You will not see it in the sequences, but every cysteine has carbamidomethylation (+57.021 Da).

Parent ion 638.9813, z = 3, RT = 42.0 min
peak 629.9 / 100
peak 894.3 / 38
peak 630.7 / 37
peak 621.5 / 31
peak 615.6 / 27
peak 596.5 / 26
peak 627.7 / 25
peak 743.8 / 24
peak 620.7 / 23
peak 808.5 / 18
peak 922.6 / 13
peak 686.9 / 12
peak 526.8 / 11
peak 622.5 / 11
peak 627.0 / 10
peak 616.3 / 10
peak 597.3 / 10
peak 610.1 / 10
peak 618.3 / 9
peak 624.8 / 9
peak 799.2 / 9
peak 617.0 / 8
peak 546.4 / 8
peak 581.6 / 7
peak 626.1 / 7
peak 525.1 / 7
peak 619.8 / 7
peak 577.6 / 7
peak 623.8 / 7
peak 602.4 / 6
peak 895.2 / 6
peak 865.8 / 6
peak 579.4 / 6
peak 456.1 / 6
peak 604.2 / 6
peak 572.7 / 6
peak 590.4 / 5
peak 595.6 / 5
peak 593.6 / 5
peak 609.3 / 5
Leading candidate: AGGDENLPHLDELHLER (prob. 0.99)
PTMs: none
Molecular formula: C81H127N25O29
Calculated monoisotopic mass: 1913.9232 Da
Mass error: -0.6 ppm
Intensity explained: 44%
Bond coverage: 7 of 16
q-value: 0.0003
Observed mass: 1913.922 Da
Order not fixed by the main ion series: G3-E5, H9-E12, L13-R17
Annotated peaks:
581.6,y9++
629.9,y10++
686.9,y11++
743.8,y12++
894.3,y15++
596.5,y15+++
922.6,y16++
624.8,b12++
615.6,y16+++ or b12-H2O++

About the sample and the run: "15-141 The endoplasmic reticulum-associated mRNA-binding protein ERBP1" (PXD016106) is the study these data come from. organism=Trypanosoma brucei. Tandem affinity purification of TAP-ERBP1 (IgG sepharose, TEV cleavage, calmodulin column, EGTA elution) from bloodstream-form T. brucei; co-purifying proteins analysed by LC-MS on an LTQ Orbitrap; label-free quantification. Experimental condition: material: bloodstream-form cells, affinity-purified protein complexes; extract: tandem affinity purification eluate. Enzymatic digestion was performed using trypsin. Spectra were acquired by CID fragmentation; the instrument was LTQ Orbitrap. Fragment m/z values are accurate only to about 0.5.